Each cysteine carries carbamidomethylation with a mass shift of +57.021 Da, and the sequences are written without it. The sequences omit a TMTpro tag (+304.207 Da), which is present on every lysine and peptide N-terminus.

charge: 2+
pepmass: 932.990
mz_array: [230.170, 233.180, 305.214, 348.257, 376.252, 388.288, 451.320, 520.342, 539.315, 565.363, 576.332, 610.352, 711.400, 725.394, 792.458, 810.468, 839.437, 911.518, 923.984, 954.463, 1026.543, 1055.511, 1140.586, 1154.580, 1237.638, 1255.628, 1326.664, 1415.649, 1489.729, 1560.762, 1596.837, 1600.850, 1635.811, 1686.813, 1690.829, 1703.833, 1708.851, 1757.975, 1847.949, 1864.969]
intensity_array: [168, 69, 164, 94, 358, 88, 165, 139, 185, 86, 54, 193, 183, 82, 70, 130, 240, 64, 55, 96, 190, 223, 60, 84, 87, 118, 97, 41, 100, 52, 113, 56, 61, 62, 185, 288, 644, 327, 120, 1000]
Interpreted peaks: y(1) +K (451.32); y(2) +N (565.36); y(3) +C (725.39); y(4) +N (839.44); y(5) +N(+0.98) (954.46); y(6) +T (1055.51); y(7) +V (1154.58); y(8) +T (1255.63); y(9) +A (1326.66); y(10) +Y (1489.73); b(1) +A (376.25); b(2) +Y (539.32); b(3) +A (610.35); b(4) +T (711.40); b(5) +V (810.47); b(6) +T (911.52); b(7) +N(+0.98) (1026.54); b(8) +N (1140.59); b(5)-H2O (792.46); a(1) (348.26); precursor-H2O^2+ (923.98); precursor (1864.97); whole tag (305.21)
Potential peptides:
1. AYATVTN(+0.98)NCNK (0.99)
Mods: deamidation on N7
Calculated mass: 1863.9646 Da
Explained intensity: 61%
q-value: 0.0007
Protein's organism: Python bivittatus
Neutral mass: 1863.965 Da

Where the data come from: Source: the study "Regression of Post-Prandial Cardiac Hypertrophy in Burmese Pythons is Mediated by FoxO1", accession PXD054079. organism=Python bivittatus. Conditions of this sample: material: heart ventricle tissue; mixed: pooled feeding timepoints (TMT multiplex). The digest was prepared with trypsin. Acquired on Q Exactive HF-X. Fragments with a clear isotope pattern were recalculated as singly charged ions.